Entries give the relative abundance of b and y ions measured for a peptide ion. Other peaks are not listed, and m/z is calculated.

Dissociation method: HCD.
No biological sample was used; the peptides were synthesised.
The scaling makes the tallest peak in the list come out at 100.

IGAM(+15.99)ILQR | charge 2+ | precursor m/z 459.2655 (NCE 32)
171.113 42 b_2
175.119 31 y_1
242.150 20 b_3
303.178 22 y_2
338.694 9 y_5^2
374.213 5 y_6^2
389.185 18 b_4
402.723 1 y_7^2
416.262 51 y_3
502.269 4 b_5
529.346 68 y_4
676.381 27 y_5
747.418 19 y_6
804.440 100 y_7

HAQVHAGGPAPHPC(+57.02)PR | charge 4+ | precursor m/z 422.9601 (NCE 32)
175.119 7 y_1
209.103 16 b_2
265.131 22 y_4^2
272.172 20 y_2
287.148 25 b_5^2
333.661 3 y_5^2
337.162 12 b_3
351.178 4 b_7^2
379.688 39 b_8^2
382.187 11 y_6^2
428.215 18 b_9^2
432.202 11 y_3
436.230 26 b_4
463.733 66 b_10^2
466.232 4 y_8^2
494.743 5 y_9^2
523.253 18 y_10^2
529.255 100 y_4
558.772 11 y_11^2
627.301 4 y_12^2
666.314 12 y_5
701.348 4 b_7
758.369 8 b_8
763.367 22 y_6
834.404 3 y_7
926.459 7 b_10

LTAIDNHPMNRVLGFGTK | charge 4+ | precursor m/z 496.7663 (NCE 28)
147.113 7 y_1
215.139 18 b_2
248.160 2 y_2
286.176 2 b_3
305.182 3 y_3
407.225 2 y_11^3
452.912 2 y_12^3
490.926 10 y_13^3
496.288 3 y_9^2
509.272 3 y_5
529.268 18 y_14^3
566.963 40 y_15^3
590.642 100 y_16^3
610.334 52 y_11^2
624.325 55 y_17^3
628.330 9 b_6
678.864 10 y_12^2
735.885 11 y_13^2
766.904 5 b_14^2
793.399 41 y_14^2
849.941 14 y_15^2
885.459 2 y_16^2
1219.662 3 y_11

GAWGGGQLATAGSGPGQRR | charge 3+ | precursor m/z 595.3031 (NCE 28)
129.066 2 b_2
315.145 3 b_3
372.167 4 b_4
493.760 3 y_10^2
529.279 7 y_11^2
585.821 8 y_12^2
649.850 4 y_13^2
678.361 9 y_14^2
706.871 33 y_15^2
735.382 100 y_16^2
828.422 13 y_17^2

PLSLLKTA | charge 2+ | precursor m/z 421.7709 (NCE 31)
191.103 73 y_2
211.144 100 b_2
298.176 44 b_3
319.198 80 y_3
411.260 51 b_4
432.282 32 y_4
632.398 70 y_6
745.482 33 y_7

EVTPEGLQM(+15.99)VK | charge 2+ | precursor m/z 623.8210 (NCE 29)
147.113 6 y_1
229.118 26 b_2
246.181 2 y_2
330.166 8 b_3
393.217 6 y_3
459.242 100 y_8^2
509.766 32 y_9^2
521.275 8 y_4
634.359 4 y_5
691.381 29 y_6
820.423 16 y_7
917.476 67 y_8
1018.524 14 y_9

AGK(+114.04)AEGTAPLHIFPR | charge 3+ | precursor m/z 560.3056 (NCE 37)
129.066 5 b_2
175.119 16 y_1
272.172 21 y_2
335.195 47 y_5^2
371.204 36 b_3
391.737 4 y_6^2
419.240 46 y_3
440.264 40 y_7^2
442.241 8 b_4
475.782 11 y_8^2
526.306 2 y_9^2
532.324 64 y_4
554.817 13 y_10^2
619.338 9 y_11^2
628.305 2 b_6
654.857 12 y_12^2
669.383 55 y_5
782.467 18 y_6
800.390 5 b_8
879.520 100 y_7
950.557 20 y_8
1051.605 5 y_9
1108.626 16 y_10
1237.669 3 y_11